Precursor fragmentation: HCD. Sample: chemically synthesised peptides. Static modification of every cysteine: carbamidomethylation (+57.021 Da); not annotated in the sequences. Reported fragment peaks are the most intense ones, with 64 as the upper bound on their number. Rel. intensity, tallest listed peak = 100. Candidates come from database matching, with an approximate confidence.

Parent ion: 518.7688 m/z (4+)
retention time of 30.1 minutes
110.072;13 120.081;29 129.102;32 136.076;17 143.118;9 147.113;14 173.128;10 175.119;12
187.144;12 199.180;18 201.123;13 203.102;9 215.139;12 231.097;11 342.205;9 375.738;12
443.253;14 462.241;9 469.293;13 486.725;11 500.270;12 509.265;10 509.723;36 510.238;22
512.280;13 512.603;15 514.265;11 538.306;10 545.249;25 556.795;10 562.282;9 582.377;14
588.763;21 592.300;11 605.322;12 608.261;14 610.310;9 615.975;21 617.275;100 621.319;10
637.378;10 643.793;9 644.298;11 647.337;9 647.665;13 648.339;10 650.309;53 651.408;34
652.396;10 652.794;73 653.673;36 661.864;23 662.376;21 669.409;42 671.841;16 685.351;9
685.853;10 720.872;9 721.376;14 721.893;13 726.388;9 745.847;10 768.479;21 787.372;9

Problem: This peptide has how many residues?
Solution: A total of 21 residues.

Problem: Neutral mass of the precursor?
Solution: It comes to 2071.046 Da, via (m/z − 1.00728) × 4.

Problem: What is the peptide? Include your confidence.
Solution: GRAAILSVAGSAGSSHPACFR
Assignment confidence: 0.99
Other contenders: -

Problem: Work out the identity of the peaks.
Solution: 110.072 (immonium H) | 120.081 (immonium F) | 173.128 (int LS-CO) | 175.119 (y1) | 201.123 (int LS) | 375.738 (b8-H2O^2) | 469.293 (b5) | 509.723 (y9^2) | 514.265 (precursor-H2O^4) | 545.249 (y10^2) | 582.377 (b6) | 588.763 (y11^2) | 608.261 (y12-H2O^2) | 617.275 (y12^2) | 643.793 (y13-H2O^2) | 644.298 (y13-H2O^2+i) | 650.309 (y5) | 652.794 (y13^2) | 669.409 (b7) | 745.847 (y15^2) | 768.479 (b8) | 787.372 (y6)